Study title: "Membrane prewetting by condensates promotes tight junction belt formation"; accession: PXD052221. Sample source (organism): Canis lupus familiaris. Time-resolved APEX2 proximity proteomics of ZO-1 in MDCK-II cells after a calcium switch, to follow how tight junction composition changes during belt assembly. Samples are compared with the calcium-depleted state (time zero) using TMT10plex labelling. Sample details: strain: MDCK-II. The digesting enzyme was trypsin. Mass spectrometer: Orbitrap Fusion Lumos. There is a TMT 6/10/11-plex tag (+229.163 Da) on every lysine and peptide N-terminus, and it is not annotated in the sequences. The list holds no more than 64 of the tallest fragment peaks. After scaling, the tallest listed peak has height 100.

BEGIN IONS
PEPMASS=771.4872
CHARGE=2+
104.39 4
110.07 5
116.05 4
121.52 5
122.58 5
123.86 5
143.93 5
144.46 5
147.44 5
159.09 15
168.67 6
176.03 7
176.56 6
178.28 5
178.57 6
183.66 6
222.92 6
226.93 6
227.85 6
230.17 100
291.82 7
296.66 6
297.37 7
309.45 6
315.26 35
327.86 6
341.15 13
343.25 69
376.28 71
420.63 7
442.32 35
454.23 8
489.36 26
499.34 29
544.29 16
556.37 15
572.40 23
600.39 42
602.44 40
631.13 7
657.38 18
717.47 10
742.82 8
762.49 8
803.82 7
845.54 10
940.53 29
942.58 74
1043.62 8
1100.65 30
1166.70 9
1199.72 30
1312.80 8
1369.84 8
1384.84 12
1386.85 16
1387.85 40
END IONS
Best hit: LVGTPGADLLK
Confidence: 99%
PTMs: only the fixed ones; Calculated monoisotopic mass: 1540.9594 Da; Intensity explained: 69%; Cleavages seen: 9 of 10; Measured neutral mass: 1540.960 Da; Order not fixed by the main ion series: G6-A7
What each peak is:
cleaved tag: 230.17
a1: 315.26
internal PGAD: 341.15
b1: 343.25
y1: 376.28
b2: 442.32
internal PGADL: 454.23
y2: 489.36
b3: 499.34
a4: 572.40
b4: 600.39
y3: 602.44
y4: 717.47
parent-H2O^2: 762.49
y6: 845.54
b8: 940.53
y7: 942.58
y9: 1100.65
b10: 1166.70
y10: 1199.72